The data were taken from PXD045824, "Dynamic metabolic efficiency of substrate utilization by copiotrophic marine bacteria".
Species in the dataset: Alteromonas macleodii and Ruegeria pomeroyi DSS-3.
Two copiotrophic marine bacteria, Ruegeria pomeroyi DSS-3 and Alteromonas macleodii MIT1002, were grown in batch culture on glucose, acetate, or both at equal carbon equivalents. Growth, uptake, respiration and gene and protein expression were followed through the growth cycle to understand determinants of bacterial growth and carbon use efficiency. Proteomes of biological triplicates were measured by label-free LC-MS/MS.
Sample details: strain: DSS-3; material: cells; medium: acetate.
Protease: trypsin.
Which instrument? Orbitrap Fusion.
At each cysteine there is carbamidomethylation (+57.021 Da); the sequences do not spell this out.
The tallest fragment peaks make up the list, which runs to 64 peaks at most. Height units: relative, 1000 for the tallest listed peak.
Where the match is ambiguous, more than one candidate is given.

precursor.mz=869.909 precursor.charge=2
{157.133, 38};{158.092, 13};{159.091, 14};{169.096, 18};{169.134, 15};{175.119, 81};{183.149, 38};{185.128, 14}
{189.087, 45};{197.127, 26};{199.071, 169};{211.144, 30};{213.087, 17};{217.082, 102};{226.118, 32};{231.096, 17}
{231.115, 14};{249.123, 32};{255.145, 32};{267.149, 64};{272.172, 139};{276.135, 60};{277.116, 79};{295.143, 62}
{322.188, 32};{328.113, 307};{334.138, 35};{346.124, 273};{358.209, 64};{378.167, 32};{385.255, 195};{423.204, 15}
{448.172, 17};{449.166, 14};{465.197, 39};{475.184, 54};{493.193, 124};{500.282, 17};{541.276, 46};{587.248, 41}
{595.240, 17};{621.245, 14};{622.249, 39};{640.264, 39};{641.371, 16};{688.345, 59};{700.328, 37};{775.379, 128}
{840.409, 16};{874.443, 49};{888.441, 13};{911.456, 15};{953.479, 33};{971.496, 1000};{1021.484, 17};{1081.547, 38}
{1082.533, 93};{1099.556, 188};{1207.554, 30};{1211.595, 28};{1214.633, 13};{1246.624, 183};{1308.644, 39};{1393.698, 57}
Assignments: y(1) = 175.119 | y(2) = 272.172 | y(3) = 385.255 | y(4) = 500.282 | y(6) = 688.345 | y(7) = 775.379 | y(8) = 874.443 | y(9) = 971.496 | y(10) = 1099.556 | y(11) = 1246.624 | y(12) = 1393.698 | b(2) = 217.082 | b(3) = 346.124 | b(4) = 493.193 | b(5) = 640.264 | y(1)-17 = 158.092 | y(2)-17 = 255.145 | y(9)-18 = 953.479 | y(10)-18 = 1081.547 | y(10)-17 = 1082.533 | y(10)-18(2+) = 541.276 | b(2)-18 = 199.071 | b(3)-18 = 328.113 | b(4)-18 = 475.184 | b(5)-18 = 622.249 | a(2) = 189.087 | a(4) = 465.197 | internal-PV-28 = 169.134 | internal-LP-28 = 183.149 | internal-PV = 197.127 | internal-LP = 211.144 | internal-TE-18 = 213.087 | internal-QP = 226.118 | internal-TE = 231.096 | internal-EF-28 = 249.123 | internal-FF-28 = 267.149 | internal-FQ = 276.135 | internal-EF = 277.116 | internal-FF = 295.143 | internal-TEF = 378.167 | internal-FFQ = 423.204 | internal-PVSGMD = 587.248
Candidates:
- DTEFFQPVSGMDLPR (99%)
Mods: none
Backbone bonds with an ion: 12 of 14
From protein: Agmatinase (speB-4, Q5LKZ4)
Residues: 5-19
Taxon: Ruegeria pomeroyi
Observed mass: 1737.803 Da